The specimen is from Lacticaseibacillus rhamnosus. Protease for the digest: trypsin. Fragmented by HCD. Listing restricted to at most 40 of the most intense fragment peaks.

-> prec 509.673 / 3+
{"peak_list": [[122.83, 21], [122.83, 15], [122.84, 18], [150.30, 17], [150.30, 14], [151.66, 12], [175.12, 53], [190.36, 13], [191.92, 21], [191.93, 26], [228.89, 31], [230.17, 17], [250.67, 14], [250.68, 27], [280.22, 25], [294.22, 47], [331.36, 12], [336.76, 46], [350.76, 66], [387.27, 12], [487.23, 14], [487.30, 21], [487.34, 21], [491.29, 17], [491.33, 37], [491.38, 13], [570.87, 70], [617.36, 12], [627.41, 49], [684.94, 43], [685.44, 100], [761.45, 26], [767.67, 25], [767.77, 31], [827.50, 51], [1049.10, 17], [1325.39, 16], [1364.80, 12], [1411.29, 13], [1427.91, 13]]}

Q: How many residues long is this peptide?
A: Its length is 9 residues.

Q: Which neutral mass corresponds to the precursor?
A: Using (m/z − 1.00728) × 3, the mass is 1525.997 Da.

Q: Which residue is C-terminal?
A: Arginine, written R.

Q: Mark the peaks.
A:
175.12,y1
230.17,intact tag
294.22,b1++
350.76,b2++
387.27,y3
570.87,b6++
617.36,y5
627.41,b7++
827.50,y7

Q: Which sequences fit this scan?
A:
1. (+229.16)-K(+229.16)IPLTELVR	99%

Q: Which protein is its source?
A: DNA-directed RNA polymerase subunit beta (rpoB, A0AAQ2MYH5), residues 189 to 197.